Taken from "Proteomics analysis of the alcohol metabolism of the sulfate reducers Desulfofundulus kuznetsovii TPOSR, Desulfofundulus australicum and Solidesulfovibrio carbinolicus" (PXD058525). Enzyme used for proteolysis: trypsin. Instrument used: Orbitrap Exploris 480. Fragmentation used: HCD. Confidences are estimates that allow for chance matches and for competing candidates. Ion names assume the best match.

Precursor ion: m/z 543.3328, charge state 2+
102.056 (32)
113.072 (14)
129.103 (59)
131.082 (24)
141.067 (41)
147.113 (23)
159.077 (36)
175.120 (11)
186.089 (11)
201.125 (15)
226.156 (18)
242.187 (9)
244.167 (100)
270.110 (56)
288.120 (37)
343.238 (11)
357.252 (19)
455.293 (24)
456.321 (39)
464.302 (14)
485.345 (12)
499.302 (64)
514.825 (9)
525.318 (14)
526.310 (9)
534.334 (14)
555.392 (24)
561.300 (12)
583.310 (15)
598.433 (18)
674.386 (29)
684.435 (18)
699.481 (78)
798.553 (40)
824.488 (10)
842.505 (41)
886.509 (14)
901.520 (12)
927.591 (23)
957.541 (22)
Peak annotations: 244.17 = y_2 | 699.48 = y_6 | 129.10 = y_1-18 | 270.11 = b_3-18 | 842.51 = b_8 | 141.07 = b_2-18 | 798.55 = y_7 | 456.32 = TLKI internal | 288.12 = b_3 | 159.08 = b_2 | 102.06 = E immonium | 131.08 = a_2 | 455.29 = y_8-18^2 | 927.59 = y_8 | 147.11 = y_1 | 357.25 = y_3 | 226.16 = y_2-18 | 598.43 = y_5 | 583.31 = b_6-18 | 201.13 = VT internal | 464.30 = y_8^2 | 534.33 = precursor-18^2 | 485.35 = y_4 | 343.24 = TLK internal | 824.49 = b_8-18 | 242.19 = LK internal | 514.83 = y_9^2
Peptide call: GTEVTLKIPK
Conf.: 0.99
Mass error: +1.7 ppm | Intensity explained: 76% | Bonds covered: 9 of 9 | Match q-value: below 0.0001